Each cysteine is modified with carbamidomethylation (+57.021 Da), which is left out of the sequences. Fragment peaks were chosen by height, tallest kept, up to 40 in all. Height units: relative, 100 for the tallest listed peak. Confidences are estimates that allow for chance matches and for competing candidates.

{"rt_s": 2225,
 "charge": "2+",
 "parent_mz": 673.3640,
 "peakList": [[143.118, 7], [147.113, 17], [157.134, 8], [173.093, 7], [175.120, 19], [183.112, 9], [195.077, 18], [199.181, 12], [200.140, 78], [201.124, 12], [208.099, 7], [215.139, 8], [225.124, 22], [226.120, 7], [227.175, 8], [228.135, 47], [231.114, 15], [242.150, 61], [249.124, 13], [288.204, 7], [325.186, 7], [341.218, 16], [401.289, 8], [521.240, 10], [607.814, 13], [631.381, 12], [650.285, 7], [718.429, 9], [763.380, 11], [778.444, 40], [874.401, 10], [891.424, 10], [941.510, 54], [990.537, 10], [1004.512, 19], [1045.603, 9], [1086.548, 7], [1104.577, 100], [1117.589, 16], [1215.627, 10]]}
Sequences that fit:
1. IQYYFTEILR (confidence 0.99)
Molecular formula: C65H96N14O17
Calculated monoisotopic mass: 1344.7078 Da
Precursor mass error: +4.2 ppm
Cleavages seen: 7 of 9
Measured neutral mass: 1344.713 Da
Stretches of unproven order: I1-Q2, T6-E7
Peaks accounted for: 175.120 y1+, 199.181 IL-CO internal, 225.124 b2-NH3+, 227.175 IL internal, 231.114 FT-H2O internal, 242.150 b2+, 249.124 FT internal, 288.204 y2+, 401.289 y3+, 607.814 y9-H2O++, 631.381 y5+, 778.444 y6+, 941.510 y7+, 1104.577 y8+

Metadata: Conditions of this sample: organism: Plasmodium falciparum; strain: NF54; extract: streptavidin pull-down of biotinylated proteins; method: nanoLC-MS/MS Orbitrap Exploris 480 DDA positive mode. Protease: trypsin. Fragmented by HCD.